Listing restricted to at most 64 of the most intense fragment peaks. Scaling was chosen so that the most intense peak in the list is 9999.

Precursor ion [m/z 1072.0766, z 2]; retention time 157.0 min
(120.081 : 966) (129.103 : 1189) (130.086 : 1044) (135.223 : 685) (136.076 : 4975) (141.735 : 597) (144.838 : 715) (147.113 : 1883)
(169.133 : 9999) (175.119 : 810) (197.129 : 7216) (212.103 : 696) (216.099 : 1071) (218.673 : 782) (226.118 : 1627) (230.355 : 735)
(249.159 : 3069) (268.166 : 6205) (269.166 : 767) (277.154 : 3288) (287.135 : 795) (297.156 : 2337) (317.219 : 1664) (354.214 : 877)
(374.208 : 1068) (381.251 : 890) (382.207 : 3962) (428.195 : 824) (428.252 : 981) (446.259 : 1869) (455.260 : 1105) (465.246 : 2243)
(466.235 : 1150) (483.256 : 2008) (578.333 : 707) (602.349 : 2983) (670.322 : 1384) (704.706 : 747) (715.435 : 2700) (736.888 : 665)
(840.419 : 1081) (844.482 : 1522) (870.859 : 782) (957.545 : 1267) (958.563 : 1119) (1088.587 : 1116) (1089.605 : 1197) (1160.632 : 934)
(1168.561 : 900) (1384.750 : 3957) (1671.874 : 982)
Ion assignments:
* 129.103 = y1-18
* 130.086 = y1-17
* 136.076 = Y immonium
* 147.113 = y1
* 249.159 = a2
* 268.166 = int(PVA)
* 277.154 = b2
* 287.135 = int(ANT)
* 297.156 = int(PQA)
* 317.219 = y3
* 374.208 = b3
* 382.207 = int(PVAN)
* 428.195 = int(PQAM)
* 428.252 = y4-18
* 446.259 = y4
* 455.260 = b4-18
* 483.256 = int(PVANT)
* 602.349 = y6
* 670.322 = int(PQAMLE)
* 715.435 = y7
* 844.482 = y8
* 957.545 = y9
* 1088.587 = y10
* 1168.561 = b11-18
* 1384.750 = y13
Interpretation: LYPVANTPQAMLELGVEGIK
Match confidence: 0.99
Next best: none in contention
Modifications: none
Elemental formula: C97H159N23O29S
Mass error: -0.4 ppm
Intensity explained: 57%
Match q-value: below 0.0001
From protein: Endonuclease III (nth, B4EW01)
Taxon: Proteus mirabilis
Precursor neutral mass: 2142.139 Da
Residues whose order the peaks leave open: L1-Y2, V4-T7, P8-A10, G15-V16, G18-I19

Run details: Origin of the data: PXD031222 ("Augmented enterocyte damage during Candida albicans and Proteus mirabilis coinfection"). Species listed for the study: Candida albicans and Proteus mirabilis HI4320. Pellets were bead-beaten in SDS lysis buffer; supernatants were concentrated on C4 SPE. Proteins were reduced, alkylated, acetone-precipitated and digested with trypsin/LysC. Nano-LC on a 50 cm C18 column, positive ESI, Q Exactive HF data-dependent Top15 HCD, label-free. Experimental condition: strain: HI4320; medium: KBM cell culture medium; treatment: none (unconditioned medium); time: 5 h. Enzyme used for proteolysis: trypsin. The measurements were made on Q Exactive HF.